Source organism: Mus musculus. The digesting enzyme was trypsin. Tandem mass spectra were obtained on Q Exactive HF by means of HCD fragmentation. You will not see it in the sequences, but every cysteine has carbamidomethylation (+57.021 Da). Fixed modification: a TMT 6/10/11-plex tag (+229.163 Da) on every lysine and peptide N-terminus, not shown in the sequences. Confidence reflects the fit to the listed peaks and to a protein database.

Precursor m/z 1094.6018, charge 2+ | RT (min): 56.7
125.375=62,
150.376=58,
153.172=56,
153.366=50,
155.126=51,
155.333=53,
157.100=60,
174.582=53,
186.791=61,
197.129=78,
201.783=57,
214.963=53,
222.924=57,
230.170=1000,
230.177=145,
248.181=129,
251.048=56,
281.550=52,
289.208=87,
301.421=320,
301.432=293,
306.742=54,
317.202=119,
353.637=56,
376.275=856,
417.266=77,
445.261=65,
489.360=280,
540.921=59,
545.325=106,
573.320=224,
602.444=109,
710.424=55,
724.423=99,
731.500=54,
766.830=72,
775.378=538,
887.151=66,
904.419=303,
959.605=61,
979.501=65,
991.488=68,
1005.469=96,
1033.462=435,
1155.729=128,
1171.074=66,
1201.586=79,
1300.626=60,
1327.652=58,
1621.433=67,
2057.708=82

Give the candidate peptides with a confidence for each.
#1 SQQSDEEPVAASQLLK (99%)

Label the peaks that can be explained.
197.13 int. PV; 230.17 cleaved tag; 289.21 a1+; 317.20 b1+; 376.28 y1+; 417.27 a2+; 445.26 b2+; 489.36 y2+; 545.33 a3+; 573.32 b3+; 602.44 y3+; 775.38 b5+; 904.42 b6+; 959.61 y7+; 1005.47 a7+; 1033.46 b7+; 1155.73 y9+; 1300.63 b10+

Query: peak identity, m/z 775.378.
m/z 775.378 is identified as b5+, representing the first 5 residues (SQQSD), charge 1+.

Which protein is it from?
E3 ubiquitin-protein ligase UBR4 (Ubr4, A2AN08), residues 3108 to 3123.

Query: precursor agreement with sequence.
The theoretical m/z is 1094.5967, which gives an error of +4.6 ppm.